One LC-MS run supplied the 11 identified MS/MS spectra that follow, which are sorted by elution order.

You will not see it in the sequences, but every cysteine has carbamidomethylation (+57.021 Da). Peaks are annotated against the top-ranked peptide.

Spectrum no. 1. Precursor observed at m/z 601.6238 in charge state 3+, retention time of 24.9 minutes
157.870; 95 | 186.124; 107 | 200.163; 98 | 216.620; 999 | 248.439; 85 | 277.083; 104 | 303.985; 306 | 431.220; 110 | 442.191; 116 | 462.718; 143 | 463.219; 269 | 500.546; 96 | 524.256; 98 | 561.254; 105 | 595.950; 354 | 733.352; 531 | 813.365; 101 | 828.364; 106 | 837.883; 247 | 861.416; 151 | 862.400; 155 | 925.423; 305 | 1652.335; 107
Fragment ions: [(733.35, "y6"), (862.40, "y7"), (524.26, "y9++"), (837.88, "y15++"), (813.37, "b8"), (442.19, "b4-NH3"), (462.72, "b9-NH3++"), (595.95, "precursor-NH3+++")]
Interpretation: KSENPAEGKEPESSWK [90%]

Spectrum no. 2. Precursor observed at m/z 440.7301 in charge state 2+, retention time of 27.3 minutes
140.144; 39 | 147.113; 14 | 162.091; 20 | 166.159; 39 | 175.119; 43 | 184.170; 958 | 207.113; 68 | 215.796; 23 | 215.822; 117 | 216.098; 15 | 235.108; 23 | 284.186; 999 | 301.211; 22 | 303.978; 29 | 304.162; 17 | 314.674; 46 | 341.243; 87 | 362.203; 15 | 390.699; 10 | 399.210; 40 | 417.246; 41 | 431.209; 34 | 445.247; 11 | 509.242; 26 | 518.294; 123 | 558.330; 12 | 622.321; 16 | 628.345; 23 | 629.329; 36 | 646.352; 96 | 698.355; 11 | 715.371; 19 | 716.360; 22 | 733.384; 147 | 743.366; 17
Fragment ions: [(175.12, "y1"), (304.16, "y2"), (417.25, "y3"), (518.29, "y4"), (646.35, "y5"), (733.38, "y6"), (235.11, "b2"), (628.35, "y5-H2O"), (629.33, "y5-NH3"), (314.67, "y5-H2O++"), (715.37, "y6-H2O"), (716.36, "y6-NH3"), (207.11, "a2")]
Interpretation: FSQTLER [99%]

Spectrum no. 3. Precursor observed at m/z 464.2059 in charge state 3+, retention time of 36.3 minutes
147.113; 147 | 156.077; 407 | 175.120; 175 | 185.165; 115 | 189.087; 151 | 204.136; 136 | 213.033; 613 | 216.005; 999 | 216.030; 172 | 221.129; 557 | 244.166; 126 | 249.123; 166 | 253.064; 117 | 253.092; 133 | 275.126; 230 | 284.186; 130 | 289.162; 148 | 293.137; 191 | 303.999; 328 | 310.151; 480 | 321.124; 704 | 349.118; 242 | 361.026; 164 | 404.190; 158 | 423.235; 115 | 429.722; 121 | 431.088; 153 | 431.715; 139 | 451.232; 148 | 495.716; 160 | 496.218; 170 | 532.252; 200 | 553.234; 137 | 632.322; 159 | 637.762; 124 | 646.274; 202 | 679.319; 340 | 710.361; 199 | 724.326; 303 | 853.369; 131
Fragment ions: [(175.12, "y1"), (451.23, "y3"), (724.33, "y6"), (853.37, "y7"), (495.72, "y8++"), (553.23, "y9++"), (646.27, "y10++"), (637.76, "y10-NH3++"), (496.22, "y8++ isotope")]
Interpretation: VWDHETGDFER [90%]

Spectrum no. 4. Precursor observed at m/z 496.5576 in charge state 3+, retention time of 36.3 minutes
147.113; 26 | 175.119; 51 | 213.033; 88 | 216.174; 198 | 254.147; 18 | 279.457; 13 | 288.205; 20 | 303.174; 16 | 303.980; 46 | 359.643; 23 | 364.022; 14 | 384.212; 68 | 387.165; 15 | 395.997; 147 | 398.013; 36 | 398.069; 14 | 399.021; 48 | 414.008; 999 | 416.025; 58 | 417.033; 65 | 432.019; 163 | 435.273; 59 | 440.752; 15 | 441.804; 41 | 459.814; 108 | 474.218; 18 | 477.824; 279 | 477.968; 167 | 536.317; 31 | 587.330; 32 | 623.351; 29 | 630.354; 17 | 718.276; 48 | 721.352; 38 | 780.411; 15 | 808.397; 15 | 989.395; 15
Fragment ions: [(175.12, "y1"), (288.21, "y2"), (435.27, "y3"), (536.32, "y4"), (623.35, "y5"), (718.28, "b7"), (359.64, "b7++"), (303.17, "y5-H2O++"), (989.40, "b10-CH4SO")]
Interpretation: TGSHGYDM[+15.9949]STFIR [90%]

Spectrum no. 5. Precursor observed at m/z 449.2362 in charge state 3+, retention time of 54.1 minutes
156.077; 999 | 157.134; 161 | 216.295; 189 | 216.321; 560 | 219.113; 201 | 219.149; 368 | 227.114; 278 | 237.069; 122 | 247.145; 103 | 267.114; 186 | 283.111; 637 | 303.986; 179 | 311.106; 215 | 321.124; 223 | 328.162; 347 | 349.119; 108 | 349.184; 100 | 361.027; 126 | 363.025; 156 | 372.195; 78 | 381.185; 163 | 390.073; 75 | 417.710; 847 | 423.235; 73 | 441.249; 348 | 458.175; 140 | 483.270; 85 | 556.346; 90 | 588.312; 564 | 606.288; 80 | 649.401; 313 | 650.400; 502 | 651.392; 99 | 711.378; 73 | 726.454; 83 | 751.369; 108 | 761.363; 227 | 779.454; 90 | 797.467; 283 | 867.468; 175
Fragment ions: [(483.27, "y4"), (711.38, "y6"), (867.47, "y8"), (157.13, "a2")]
Interpretation: LAMYGVDLHQAK [90%]

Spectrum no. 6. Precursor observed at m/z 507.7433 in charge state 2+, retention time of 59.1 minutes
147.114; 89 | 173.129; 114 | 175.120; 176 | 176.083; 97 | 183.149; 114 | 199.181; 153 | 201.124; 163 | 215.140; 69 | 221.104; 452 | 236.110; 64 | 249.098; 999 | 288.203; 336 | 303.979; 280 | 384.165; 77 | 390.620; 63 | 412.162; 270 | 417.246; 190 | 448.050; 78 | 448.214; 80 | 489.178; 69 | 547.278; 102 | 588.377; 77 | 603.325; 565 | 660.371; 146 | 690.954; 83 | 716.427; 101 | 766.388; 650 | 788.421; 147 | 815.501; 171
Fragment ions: [(175.12, "y1"), (288.20, "y2"), (417.25, "y3"), (603.33, "y4"), (766.39, "y5"), (249.10, "b2"), (412.16, "b3"), (221.10, "a2"), (384.17, "a3")]
Interpretation: [-17.0265]-QHYWELR [99%]

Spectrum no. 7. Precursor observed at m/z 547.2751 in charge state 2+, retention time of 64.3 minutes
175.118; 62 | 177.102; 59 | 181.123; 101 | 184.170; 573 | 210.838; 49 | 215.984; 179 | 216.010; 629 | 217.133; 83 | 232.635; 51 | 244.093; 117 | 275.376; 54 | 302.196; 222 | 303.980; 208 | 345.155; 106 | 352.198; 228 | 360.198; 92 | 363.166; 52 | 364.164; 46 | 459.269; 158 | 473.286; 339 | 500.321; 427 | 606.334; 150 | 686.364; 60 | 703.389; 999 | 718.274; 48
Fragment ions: [(175.12, "y1"), (360.20, "y3"), (459.27, "y4"), (606.33, "y5"), (703.39, "y6"), (352.20, "y6++"), (244.09, "b3"), (686.36, "y6-NH3")]
Interpretation: EGGFPFVQGR [99%]

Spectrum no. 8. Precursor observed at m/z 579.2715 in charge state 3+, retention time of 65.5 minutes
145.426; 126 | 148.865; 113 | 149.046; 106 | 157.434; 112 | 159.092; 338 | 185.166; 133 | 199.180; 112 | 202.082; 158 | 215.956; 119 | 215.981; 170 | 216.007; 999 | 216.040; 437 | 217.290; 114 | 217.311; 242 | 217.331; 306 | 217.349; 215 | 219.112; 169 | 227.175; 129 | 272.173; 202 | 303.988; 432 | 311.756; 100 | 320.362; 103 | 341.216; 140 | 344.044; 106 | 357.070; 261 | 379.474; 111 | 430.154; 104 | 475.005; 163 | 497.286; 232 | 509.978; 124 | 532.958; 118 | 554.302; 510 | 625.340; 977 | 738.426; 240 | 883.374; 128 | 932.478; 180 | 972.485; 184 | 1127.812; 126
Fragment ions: [(272.17, "y2"), (497.29, "y4"), (554.30, "y5"), (625.34, "y6"), (738.43, "y7"), (202.08, "b2"), (430.15, "b5-NH3"), (159.09, "immonium W")]
Interpretation: NSSSADYSWLAGPQPR [90%]

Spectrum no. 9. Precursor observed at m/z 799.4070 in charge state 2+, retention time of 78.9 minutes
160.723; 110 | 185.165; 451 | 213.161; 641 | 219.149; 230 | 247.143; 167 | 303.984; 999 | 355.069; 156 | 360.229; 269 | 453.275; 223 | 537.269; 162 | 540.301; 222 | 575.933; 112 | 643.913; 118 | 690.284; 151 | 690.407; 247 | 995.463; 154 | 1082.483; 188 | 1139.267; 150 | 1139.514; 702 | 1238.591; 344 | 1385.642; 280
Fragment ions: [(537.27, "y4"), (995.46, "y8"), (1082.48, "y9"), (1139.51, "y10"), (1238.59, "y11"), (1385.64, "y12"), (213.16, "b2"), (360.23, "b3"), (185.17, "a2"), (219.15, "internal VF-CO"), (247.14, "internal VF")]
Interpretation: IVFVGSNNMVNFEK [90%]

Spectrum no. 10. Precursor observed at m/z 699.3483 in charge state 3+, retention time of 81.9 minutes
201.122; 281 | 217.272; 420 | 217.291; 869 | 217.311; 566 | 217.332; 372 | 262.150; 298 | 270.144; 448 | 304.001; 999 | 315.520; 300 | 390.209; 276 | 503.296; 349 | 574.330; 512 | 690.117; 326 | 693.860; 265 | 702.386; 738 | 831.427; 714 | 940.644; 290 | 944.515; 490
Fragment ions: [(262.15, "y2"), (390.21, "y3"), (503.30, "y4"), (574.33, "y5"), (702.39, "y6"), (831.43, "y7"), (944.52, "y8"), (270.14, "b3-H2O"), (201.12, "internal SI")]
Interpretation: SSIYTNTQEQLEQALQSR [90%]

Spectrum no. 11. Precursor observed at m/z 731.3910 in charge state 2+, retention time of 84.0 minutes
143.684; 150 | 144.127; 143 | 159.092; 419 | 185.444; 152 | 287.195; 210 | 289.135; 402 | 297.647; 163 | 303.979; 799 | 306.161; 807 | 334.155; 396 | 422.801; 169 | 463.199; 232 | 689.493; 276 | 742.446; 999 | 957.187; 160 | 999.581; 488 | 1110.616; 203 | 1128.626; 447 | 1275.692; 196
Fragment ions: [(742.45, "y8"), (999.58, "y11"), (1128.63, "y12"), (1275.69, "y13"), (334.16, "b2"), (463.20, "b3"), (1110.62, "y12-H2O"), (306.16, "a2"), (159.09, "immonium W")]
Interpretation: WFEGSIPAAIATAK [90%]

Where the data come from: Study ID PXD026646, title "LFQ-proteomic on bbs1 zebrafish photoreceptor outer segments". The sample was obtained from Danio rerio. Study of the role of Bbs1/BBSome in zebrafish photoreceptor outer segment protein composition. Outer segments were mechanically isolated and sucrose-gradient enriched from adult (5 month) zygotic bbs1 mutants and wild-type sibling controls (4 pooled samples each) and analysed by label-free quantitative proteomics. Conditions of this sample: material: photoreceptor outer segments (retina); genotype: bbs1 knockout; time: adult, 5 months; extract: sucrose gradient enriched outer segments. Proteins were digested with trypsin. MS/MS on Q Exactive HF, fragmentation by HCD.